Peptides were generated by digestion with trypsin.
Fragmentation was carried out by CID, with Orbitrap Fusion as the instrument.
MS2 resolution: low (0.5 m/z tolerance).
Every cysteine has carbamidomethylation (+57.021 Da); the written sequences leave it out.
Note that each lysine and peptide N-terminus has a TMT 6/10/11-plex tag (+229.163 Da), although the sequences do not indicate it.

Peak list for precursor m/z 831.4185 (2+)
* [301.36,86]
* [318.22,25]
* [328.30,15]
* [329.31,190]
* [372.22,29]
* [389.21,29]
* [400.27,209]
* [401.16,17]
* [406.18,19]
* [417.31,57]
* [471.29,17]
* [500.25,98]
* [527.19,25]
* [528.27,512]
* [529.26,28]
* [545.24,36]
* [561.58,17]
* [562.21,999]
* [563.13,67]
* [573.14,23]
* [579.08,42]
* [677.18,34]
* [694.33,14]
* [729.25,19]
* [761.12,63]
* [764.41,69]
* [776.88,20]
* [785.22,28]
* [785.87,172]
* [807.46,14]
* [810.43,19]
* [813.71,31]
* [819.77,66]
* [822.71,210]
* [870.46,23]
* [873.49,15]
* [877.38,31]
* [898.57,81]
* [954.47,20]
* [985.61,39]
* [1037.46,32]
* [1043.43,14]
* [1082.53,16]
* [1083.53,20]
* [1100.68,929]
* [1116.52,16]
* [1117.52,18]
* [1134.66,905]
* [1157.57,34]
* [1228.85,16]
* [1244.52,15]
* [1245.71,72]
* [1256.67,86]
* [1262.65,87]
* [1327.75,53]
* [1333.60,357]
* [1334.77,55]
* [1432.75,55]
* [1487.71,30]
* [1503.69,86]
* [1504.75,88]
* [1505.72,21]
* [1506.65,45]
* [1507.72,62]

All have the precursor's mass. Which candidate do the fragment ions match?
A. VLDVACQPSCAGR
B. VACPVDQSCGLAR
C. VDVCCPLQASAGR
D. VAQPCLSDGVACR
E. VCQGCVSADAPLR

Answer: D
Matching b and y ions: 3 for A, 5 for B, 4 for C, 20 for D and 4 for E.

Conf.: very strong, 99%
Marked peaks: 301.36 a1; 318.22 y2-NH3; 329.31 b1; 372.22 a2; 389.21 y3-NH3; 400.27 b2; 401.16 b2 M+1; 500.25 a3; 528.27 b3; 529.26 b3 M+1; 545.24 y5-NH3; 562.21 y5; 563.13 y5 M+1; 677.18 y6; 764.41 y7; 822.71 precursor-H2O^2+; 877.38 y8; 898.57 b6; 985.61 b7; 1037.46 y9; 1100.68 b8; 1134.66 y10; 1157.57 b9; 1245.71 y11-NH3; 1256.67 b10; 1262.65 y11; 1327.75 b11; 1333.60 y12; 1334.77 y12 M+1; 1487.71 b12